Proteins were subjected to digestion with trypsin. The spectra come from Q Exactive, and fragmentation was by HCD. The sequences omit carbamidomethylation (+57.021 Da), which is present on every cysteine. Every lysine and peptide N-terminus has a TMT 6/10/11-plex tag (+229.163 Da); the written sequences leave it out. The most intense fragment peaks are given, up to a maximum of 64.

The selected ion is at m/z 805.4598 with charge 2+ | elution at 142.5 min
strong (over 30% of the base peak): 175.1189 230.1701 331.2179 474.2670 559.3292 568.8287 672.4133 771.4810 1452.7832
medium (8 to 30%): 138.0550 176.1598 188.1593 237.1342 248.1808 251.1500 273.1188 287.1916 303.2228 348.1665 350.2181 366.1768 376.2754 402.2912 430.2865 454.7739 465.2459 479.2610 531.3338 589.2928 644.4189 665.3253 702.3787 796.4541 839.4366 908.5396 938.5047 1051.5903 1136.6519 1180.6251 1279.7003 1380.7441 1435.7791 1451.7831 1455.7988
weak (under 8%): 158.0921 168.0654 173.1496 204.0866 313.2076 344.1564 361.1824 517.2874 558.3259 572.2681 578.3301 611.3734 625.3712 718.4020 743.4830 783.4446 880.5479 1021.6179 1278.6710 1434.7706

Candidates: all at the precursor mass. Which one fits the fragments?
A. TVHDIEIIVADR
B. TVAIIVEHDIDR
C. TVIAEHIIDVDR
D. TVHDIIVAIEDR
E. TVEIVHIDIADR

The answer is E, TVEIVHIDIADR.

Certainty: 99%
Annotated peaks: 158.0921 [y1-NH3] | 175.1189 [y1] | 230.1701 [cleaved tag] | 237.1342 [internal VH] | 251.1500 [internal HI] | 273.1188 [y2-NH3] | 303.2228 [a1] | 331.2179 [b1] | 344.1564 [y3-NH3] | 350.2181 [internal IVH] | 361.1824 [y3] | 366.1768 [internal HID] | 402.2912 [a2] | 430.2865 [b2] | 454.7739 [b6++] | 465.2459 [internal VHID] | 474.2670 [y4] | 479.2610 [internal EIVH] | 531.3338 [a3] | 559.3292 [b3] | 568.8287 [b8++] | 572.2681 [y5-NH3] | 589.2928 [y5] | 625.3712 [b9++] | 644.4189 [a4] | 672.4133 [b4] | 702.3787 [y6] | 718.4020 [b11++] | 743.4830 [a5] | 771.4810 [b5] | 796.4541 [precursor-H2O++] | 839.4366 [y7] | 880.5479 [a6] | 908.5396 [b6] | 938.5047 [y8] | 1021.6179 [b7] | 1051.5903 [y9] | 1136.6519 [b8] | 1180.6251 [y10] | 1279.7003 [y11]